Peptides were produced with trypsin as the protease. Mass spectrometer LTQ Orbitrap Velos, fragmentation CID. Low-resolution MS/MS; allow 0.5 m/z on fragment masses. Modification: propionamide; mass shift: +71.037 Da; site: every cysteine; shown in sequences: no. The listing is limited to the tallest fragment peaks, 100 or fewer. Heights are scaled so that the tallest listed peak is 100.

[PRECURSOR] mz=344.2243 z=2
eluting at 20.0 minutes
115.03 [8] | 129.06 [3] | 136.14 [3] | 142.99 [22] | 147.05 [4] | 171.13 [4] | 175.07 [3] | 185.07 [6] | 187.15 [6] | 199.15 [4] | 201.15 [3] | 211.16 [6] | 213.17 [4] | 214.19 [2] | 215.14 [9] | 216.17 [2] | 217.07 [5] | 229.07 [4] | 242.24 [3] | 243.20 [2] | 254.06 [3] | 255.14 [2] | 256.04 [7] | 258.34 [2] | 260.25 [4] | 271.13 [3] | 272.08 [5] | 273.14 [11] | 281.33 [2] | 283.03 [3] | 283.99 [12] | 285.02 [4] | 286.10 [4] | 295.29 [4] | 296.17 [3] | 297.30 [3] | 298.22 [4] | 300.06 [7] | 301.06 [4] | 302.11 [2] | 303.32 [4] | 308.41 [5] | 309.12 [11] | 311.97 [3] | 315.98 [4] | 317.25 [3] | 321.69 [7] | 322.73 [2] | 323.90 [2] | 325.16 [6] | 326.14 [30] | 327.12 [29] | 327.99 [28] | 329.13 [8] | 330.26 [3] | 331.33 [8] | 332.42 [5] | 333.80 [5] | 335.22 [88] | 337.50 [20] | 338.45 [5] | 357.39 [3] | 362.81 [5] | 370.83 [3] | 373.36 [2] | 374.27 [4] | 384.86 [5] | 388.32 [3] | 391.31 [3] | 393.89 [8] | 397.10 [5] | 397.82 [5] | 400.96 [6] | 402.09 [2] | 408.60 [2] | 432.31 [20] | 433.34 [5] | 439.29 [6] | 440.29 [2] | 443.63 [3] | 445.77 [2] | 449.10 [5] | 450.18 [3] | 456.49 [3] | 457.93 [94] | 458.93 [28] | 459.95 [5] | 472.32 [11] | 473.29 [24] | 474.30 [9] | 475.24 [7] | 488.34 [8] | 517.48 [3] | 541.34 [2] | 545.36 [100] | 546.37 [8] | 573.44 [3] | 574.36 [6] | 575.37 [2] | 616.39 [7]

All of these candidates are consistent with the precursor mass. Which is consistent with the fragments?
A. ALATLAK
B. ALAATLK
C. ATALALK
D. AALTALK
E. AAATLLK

Answer: D

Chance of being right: 95%
Peak identities: 545.36 y5, 335.22 prec-H2O^2+, 142.99 b2, 432.31 y4, 273.14 y5^2+, 115.03 a2, 546.37 y5 isotope, 331.33 y3, 616.39 y6, 433.34 y4 isotope, 147.05 y1, 260.25 y2, 541.34 b6